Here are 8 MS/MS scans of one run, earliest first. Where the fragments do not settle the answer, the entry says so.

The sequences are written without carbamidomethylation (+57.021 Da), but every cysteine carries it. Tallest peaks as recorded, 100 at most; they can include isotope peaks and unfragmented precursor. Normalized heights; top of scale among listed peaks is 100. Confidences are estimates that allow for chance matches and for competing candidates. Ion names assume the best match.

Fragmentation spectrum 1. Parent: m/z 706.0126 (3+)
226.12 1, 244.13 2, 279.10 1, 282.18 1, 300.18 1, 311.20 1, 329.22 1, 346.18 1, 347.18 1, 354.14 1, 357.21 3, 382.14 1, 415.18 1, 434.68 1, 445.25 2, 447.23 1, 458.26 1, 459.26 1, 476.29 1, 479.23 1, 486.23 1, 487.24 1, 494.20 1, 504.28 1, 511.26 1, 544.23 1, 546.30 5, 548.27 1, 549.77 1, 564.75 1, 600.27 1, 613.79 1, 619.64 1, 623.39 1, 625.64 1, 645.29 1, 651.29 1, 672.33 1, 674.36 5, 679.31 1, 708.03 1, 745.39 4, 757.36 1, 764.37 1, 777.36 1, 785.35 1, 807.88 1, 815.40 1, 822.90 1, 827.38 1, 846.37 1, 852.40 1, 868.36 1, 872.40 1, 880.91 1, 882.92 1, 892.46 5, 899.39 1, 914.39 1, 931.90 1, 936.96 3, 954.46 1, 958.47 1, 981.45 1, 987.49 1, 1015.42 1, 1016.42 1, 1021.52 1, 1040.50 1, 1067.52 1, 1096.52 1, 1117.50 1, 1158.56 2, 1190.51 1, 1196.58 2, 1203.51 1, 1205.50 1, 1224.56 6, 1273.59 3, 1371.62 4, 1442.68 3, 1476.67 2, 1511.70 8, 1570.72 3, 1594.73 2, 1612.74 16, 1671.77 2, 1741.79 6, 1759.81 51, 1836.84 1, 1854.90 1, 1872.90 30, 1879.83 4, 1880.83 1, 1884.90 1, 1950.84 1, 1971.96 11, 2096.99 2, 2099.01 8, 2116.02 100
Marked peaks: 346.18 y(3); 445.25 y(4); 546.30 y(5); 674.36 y(6); 745.39 y(7); 892.46 y(8); 1021.52 y(9); 511.26 y(9)(2+); 1158.56 y(10); 1273.59 y(11); 1511.70 y(13); 1612.74 y(14); 1759.81 y(15); 1872.90 y(16); 936.96 y(16)(2+); 1971.96 y(17); 244.13 b(3); 357.21 b(4); 504.28 b(5); 958.47 b(9); 548.27 b(10)(2+); 1224.56 b(11); 1371.62 b(12); 1442.68 b(13); 1570.72 b(14); 1671.77 b(15); 1594.73 y(14)-H2O; 1741.79 y(15)-H2O; 1854.90 y(16)-H2O; 226.12 b(3)-H2O; 777.36 b(14)-NH3(2+); 827.38 b(15)-H2O(2+); 329.22 a(4); 476.29 a(5); 2116.02 prec; 354.14 int. THD; 382.14 int. DHE
Matches:
1. GSVIFTTHDHEFAQTVGNR 99%
Formula: C92H138N28O30
Calculated monoisotopic mass: 2115.0134 Da
Mass error: +1.2 ppm
Share of listed intensity explained: 85%

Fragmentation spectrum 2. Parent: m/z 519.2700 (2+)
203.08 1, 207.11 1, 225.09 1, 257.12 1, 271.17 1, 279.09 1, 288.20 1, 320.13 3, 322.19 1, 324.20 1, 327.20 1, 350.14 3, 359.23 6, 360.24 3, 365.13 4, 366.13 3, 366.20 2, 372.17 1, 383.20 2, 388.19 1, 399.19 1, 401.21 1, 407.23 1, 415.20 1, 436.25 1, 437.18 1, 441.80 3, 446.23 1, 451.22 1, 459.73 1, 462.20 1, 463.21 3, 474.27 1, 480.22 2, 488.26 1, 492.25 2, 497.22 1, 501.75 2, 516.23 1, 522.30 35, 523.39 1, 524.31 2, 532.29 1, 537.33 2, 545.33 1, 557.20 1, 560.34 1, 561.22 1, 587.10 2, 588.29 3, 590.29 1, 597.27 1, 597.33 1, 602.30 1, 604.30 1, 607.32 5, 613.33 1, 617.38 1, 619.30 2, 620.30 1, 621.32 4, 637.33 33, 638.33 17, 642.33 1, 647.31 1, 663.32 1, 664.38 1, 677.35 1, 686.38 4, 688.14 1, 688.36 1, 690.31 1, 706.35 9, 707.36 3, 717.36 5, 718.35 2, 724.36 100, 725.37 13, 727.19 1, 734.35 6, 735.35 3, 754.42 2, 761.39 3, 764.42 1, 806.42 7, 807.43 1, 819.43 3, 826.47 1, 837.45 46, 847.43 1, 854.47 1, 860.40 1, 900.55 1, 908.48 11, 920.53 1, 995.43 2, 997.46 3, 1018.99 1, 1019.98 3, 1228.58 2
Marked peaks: 288.20 y(2); 359.23 y(3); 522.30 y(4); 637.33 y(5); 724.36 y(6); 837.45 y(7); 908.48 y(8); 401.21 b(4); 516.23 b(5); 271.17 y(2)-NH3; 706.35 y(6)-H2O; 819.43 y(7)-H2O; 446.23 y(8)-NH3(2+); 350.14 int. DYA; 366.13 int. SDY; 638.33 y(5) 13C; 707.36 y(6)-H2O 13C; 725.37 y(6) 13C
Matches:
1. EALSDYALR 99%
Formula: C45H72N12O16
Calculated monoisotopic mass: 1036.5189 Da
Mass error: +6.3 ppm
Share of listed intensity explained: 67%

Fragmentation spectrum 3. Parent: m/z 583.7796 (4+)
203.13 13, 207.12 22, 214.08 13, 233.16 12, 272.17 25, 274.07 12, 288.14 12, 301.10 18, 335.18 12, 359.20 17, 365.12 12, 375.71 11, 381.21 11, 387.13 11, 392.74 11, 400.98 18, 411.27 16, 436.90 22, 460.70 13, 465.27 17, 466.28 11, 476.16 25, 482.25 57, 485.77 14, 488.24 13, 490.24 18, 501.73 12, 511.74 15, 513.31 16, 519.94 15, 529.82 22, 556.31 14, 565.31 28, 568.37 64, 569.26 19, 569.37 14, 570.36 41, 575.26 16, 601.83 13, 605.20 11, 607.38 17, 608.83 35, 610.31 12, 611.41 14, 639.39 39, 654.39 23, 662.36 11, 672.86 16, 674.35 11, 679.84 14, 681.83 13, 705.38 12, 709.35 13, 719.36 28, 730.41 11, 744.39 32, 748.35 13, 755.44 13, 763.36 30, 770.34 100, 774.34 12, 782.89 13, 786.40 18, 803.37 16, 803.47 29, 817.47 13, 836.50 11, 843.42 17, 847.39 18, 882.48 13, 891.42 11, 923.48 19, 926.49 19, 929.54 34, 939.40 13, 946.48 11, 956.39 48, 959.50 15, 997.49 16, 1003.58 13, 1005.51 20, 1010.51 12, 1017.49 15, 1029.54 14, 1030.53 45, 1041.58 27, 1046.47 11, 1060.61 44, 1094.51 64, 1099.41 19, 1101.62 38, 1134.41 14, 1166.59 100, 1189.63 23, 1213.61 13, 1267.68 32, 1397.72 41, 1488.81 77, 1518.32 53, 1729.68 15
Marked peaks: 335.18 y(3); 482.25 y(4); 610.31 y(5); 770.34 y(6); 956.39 y(8); 359.20 b(6)(2+); 929.54 b(8); 465.27 b(8)(2+); 565.31 b(10)(2+); 608.83 b(11)(2+); 1099.41 y(9)-NH3; 556.31 b(10)-H2O(2+); 679.84 b(12)-H2O(2+)
Matches:
1. KFDKPTIVEASCGECQFGMK 90%
Formula: C100H158N26O32S3
Calculated monoisotopic mass: 2331.0698 Da
Mass error: +8.4 ppm
Share of listed intensity explained: 18%
Species: Flavobacterium johnsoniae

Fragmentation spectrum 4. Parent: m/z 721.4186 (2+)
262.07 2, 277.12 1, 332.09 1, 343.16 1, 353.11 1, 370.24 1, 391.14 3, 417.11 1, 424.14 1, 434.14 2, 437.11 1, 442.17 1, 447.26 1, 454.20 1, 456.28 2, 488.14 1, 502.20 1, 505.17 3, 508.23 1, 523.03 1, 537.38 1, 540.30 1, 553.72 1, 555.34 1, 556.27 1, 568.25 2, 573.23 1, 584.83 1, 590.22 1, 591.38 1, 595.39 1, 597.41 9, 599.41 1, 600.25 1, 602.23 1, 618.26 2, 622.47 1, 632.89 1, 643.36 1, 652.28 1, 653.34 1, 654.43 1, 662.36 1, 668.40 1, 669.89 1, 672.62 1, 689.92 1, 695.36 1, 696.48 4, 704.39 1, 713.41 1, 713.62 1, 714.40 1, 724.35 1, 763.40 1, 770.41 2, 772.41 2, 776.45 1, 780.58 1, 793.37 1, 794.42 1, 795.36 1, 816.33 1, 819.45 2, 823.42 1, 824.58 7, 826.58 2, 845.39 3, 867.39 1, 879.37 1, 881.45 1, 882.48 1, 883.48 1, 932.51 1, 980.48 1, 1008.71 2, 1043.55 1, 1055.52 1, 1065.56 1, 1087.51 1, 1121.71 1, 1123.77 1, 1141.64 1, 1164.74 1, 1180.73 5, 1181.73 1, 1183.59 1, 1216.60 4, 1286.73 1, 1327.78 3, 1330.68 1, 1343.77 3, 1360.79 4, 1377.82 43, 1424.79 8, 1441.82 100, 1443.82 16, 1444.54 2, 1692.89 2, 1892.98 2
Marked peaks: 597.41 y(5); 696.48 y(6); 824.58 y(7); 1008.71 y(9); 1180.73 y(11); 1327.78 y(12); 434.14 b(4); 505.17 b(5); 618.26 b(6); 584.83 b(11)(2+); 370.24 y(3)-NH3; 417.11 b(4)-NH3; 488.14 b(5)-NH3; 600.25 b(6)-H2O; 1441.82 prec; 1181.73 y(11) 13C
Matches:
1. NM(ox)GDAIKVPIIVR 90%
Formula: C63H112N18O18S
Calculated monoisotopic mass: 1440.8123 Da
Mass error: +7.2 ppm
Share of listed intensity explained: 47%
Species: Flavobacterium johnsoniae

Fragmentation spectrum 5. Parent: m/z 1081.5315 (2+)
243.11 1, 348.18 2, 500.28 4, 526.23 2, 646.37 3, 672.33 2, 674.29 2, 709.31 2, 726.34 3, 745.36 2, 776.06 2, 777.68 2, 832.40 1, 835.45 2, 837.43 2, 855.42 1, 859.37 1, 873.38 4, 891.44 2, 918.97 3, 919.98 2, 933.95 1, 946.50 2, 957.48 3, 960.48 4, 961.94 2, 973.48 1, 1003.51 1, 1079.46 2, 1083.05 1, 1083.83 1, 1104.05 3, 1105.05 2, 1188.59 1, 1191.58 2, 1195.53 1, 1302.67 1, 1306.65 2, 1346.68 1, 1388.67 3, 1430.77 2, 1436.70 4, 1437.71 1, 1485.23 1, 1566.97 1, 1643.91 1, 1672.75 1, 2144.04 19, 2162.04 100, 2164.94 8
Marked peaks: 500.28 y(5); 832.40 y(9); 960.48 y(20)(2+); 243.11 b(2); 526.23 b(5); 726.34 b(7); 709.31 b(7)-NH3; 2162.04 prec
Matches:
1. QNPEGSLFVTSGLGGMSGAQPK 60%

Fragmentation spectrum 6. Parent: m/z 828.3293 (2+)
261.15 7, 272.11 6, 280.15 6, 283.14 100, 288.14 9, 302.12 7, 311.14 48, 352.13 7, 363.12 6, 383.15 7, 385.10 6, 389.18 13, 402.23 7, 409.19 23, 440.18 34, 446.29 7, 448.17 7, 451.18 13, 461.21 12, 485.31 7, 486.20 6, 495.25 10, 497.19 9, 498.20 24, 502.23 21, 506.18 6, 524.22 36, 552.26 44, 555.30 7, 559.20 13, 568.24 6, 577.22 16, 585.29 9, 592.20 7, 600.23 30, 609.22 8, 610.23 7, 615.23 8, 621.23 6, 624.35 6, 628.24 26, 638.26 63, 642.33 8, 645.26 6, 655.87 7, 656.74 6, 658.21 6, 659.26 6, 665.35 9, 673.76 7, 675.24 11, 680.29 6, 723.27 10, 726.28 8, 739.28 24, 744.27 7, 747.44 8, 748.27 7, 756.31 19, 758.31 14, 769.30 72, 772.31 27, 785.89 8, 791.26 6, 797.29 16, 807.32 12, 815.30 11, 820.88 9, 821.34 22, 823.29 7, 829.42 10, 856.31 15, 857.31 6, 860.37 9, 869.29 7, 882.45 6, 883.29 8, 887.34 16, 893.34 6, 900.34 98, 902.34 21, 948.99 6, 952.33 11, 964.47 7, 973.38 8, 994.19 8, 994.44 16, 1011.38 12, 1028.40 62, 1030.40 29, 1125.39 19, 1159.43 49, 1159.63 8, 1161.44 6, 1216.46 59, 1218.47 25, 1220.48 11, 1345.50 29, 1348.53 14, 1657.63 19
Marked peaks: 409.19 y(3); 524.22 y(4); 638.26 y(5); 769.30 y(6); 900.34 y(7); 1028.40 y(8); 1159.43 y(9); 1216.46 y(10); 1345.50 y(11); 311.14 b(2); 440.18 b(3); 628.24 b(5); 756.31 b(6); 887.34 b(7); 621.23 y(5)-NH3; 1011.38 y(8)-NH3; 739.28 b(6)-NH3; 283.14 a(2)
Matches:
1. YFEGMQMMNDMMK 99%
Formula: C69H106N16O21S5
Calculated monoisotopic mass: 1654.6322 Da
Mass error: +7.2 ppm
Share of listed intensity explained: 47%
Species: Flavobacterium johnsoniae

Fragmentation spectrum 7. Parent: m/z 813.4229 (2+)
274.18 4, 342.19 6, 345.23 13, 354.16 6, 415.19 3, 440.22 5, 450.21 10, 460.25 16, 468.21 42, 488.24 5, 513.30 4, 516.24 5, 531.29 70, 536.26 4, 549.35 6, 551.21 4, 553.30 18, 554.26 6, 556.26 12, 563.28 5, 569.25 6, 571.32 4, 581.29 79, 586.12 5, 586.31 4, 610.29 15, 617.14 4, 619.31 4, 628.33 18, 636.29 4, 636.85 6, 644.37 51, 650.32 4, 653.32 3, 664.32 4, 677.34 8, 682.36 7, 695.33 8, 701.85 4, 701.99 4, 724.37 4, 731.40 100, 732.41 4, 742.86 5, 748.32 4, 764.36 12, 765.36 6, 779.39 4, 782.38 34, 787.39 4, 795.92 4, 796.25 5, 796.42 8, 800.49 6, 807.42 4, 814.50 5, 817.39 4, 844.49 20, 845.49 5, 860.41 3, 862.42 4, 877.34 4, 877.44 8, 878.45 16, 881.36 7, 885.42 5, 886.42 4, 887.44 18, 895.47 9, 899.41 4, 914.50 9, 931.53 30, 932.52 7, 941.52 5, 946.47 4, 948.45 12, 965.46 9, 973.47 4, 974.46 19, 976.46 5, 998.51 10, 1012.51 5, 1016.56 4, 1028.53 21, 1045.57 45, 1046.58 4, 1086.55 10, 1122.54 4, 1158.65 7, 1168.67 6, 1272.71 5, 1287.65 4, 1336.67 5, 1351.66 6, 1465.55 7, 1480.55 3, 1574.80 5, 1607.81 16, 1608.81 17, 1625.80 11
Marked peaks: 345.23 y(3); 460.25 y(4); 531.29 y(5); 644.37 y(6); 731.40 y(7); 844.49 y(8); 931.53 y(9); 1045.57 y(10); 1158.65 y(11); 1272.71 y(12); 636.85 y(12)(2+); 354.16 b(3); 468.21 b(4); 581.29 b(5); 695.33 b(6); 782.38 b(7); 895.47 b(8); 914.50 y(9)-NH3; 1028.53 y(10)-NH3; 571.32 y(11)-NH3(2+); 628.33 y(12)-NH3(2+); 563.28 b(5)-H2O; 677.34 b(6)-H2O; 764.36 b(7)-H2O; 877.44 b(8)-H2O; 965.46 b(9)-NH3; 440.22 a(4); 553.30 a(5); 732.41 y(7) 13C; 765.36 b(7)-H2O 13C; 845.49 y(8) 13C
Matches:
1. (pyro)-QLENLNSLSIADAVR 99%
Formula: C69H116N20O25
Calculated monoisotopic mass: 1624.8420 Da
Mass error: -6.6 ppm
Share of listed intensity explained: 61%
Species: Flavobacterium johnsoniae

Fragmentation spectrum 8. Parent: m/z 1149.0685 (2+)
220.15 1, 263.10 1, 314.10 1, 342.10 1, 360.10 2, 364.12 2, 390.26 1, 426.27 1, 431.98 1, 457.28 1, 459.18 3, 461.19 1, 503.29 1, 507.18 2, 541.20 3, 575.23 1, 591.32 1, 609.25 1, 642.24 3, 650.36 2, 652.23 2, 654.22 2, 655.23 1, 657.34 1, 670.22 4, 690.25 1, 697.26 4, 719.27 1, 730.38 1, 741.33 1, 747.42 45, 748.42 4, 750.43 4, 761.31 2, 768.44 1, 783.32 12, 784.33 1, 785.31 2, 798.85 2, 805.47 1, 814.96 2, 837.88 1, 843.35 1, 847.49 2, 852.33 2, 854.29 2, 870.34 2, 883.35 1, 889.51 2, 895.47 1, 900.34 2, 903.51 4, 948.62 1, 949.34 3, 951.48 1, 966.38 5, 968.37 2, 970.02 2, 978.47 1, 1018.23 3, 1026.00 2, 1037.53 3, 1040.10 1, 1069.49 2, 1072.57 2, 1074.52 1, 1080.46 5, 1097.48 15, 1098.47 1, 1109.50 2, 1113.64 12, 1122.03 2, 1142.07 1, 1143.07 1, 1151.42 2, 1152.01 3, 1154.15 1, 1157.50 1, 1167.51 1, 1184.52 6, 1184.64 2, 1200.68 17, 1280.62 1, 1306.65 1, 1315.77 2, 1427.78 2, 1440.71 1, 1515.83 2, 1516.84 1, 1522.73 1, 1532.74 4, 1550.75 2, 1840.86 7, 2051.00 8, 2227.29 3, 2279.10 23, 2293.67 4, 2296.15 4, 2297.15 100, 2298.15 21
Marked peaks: 503.29 y(4); 650.36 y(5); 747.42 y(6); 903.51 y(8); 1113.64 y(10); 1200.68 y(11); 1427.78 y(13); 360.10 b(3); 507.18 b(4); 783.32 b(6); 870.34 b(7); 1097.48 b(9); 1184.52 b(10); 1550.75 b(14); 730.38 y(6)-NH3; 805.47 y(15)-H2O(2+); 342.10 b(3)-H2O; 652.23 b(5)-H2O; 852.33 b(7)-H2O; 966.38 b(8)-H2O; 1080.46 b(9)-NH3; 1532.74 b(14)-H2O; 1069.49 a(9); 2297.15 prec; 748.42 y(6) 13C; 2298.15 prec 13C
Matches:
1. EDDFYLSNISPLGVPFNTLR 99%
Formula: C105H157N25O33
Calculated monoisotopic mass: 2296.1376 Da
Mass error: -6.6 ppm
Share of listed intensity explained: 63%
Species: Flavobacterium johnsoniae

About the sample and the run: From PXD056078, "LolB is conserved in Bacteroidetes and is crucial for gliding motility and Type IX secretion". Sample source (organism): Flavobacterium johnsoniae. Proteins were cut into peptides with trypsin. Measured on timsTOF Pro.